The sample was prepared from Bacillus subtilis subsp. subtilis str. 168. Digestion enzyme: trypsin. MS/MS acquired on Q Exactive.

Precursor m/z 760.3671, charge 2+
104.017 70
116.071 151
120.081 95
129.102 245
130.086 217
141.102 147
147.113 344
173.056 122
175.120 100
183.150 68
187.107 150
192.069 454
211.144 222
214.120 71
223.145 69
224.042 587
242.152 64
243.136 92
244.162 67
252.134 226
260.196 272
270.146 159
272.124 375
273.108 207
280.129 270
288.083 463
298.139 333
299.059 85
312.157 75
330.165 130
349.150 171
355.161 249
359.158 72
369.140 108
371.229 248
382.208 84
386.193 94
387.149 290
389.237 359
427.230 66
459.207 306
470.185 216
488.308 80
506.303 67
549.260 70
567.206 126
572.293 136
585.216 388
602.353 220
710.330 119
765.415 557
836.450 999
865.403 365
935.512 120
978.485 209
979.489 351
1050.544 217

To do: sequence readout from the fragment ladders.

At charge 2+, a precursor m/z of 760.3671 gives a neutral mass of 1518.720 Da.

Starting from water plus a proton (19.018), the y series reads from the C-terminus:
y1 147.113: +128.095 = K
y2 260.196: +113.083 = L/I
y3 389.237: +129.041 = E
y4 488.308: +99.071 = V
y5 602.353: +114.045 = N
y6 765.415: +163.062 = Y
y7 836.450: +71.035 = A
y8 935.512: +99.062 = V
y9 1050.544: +115.032 = D
Gap from the last y ion to MH+: 469.18 = an unresolved gap

b series, reading in from the N-terminus, initial value a proton (1.007):
b? 298.139: +297.132 = an unresolved gap
b? 355.161: +57.022 = G
b? 470.185: +115.024 = D
b? 585.216: +115.031 = D

Result: [297.132 Da]GDDVAYNVELK, incomplete where a mass is shown. Any L could be I.

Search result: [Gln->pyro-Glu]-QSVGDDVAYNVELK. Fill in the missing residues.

[Gln->pyro-Glu]-QSV accounts for the 297.132 gap (calc. 297.132).
Its calculated mass is 1518.720 Da, and the precursor gives 1518.720.

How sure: 99%
Ion assignments:
147.113 y1
260.196 y2
389.237 y3
488.308 y4
602.353 y5
765.415 y6
836.450 y7
935.512 y8
1050.544 y9
298.139 b3
355.161 b4
470.185 b5
585.216 b6
129.102 y1-H2O
130.086 y1-NH3
371.229 y3-H2O
280.129 b3-H2O
567.206 b6-H2O
270.146 a3
173.056 internal GD
187.107 internal SV
214.120 internal NV
272.124 internal VGD
288.083 internal GDD
349.150 internal AYN
359.158 internal SVGD
387.149 internal VGDD